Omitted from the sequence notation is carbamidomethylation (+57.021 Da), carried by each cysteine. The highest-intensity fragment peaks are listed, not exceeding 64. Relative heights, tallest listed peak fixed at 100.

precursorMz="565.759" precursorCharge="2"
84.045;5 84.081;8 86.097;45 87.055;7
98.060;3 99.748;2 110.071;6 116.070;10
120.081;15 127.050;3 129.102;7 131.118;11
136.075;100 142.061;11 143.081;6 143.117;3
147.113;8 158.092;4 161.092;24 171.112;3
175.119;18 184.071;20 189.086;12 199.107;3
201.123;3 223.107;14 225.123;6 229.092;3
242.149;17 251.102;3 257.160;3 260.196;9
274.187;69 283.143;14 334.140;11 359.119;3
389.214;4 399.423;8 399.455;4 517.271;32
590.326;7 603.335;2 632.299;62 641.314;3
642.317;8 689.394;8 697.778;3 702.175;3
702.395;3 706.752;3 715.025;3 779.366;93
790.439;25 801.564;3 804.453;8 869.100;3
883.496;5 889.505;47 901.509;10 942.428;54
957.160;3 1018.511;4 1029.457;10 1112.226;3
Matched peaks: imm Y (136.075), y6 (779.366), y2 (274.187), y5 (632.299), y7 (942.428), y4 (517.271), a2 (161.092), y1 (175.119), imm F (120.081), int. SY-CO (223.107), b2 (189.086), b3-H2O (334.140), y8 (1029.457), imm Q-NH3 (84.045), y3 (389.214), y1-NH3 (158.092), int. SY (251.102), int. DQD (359.119), y2-NH3 (257.160)
Proposed peptide: TSYFDQDVR
Conf.: 99%
Mods: none; Elemental formula: C49H71N13O18; Intensity explained: 59%; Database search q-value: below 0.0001; Source protein: SBF2 domain-containing protein (A0A3Q0KMZ7); Location: 108-116; Order not shown by the fragments: none
Further peaks fit a co-eluting peptide: LQVTVSQSIR [z=2] - b2 (242.149), y5 (590.326), y6 (689.394), y7 (790.439), y8 (889.505)

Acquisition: The sample was sourced from Schistosoma mansoni. Experimental condition: material: esophageal fragment of adult worm; time: adult, 45 days after mouse infection. enzyme=trypsin. Spectrometer: Q Exactive HF.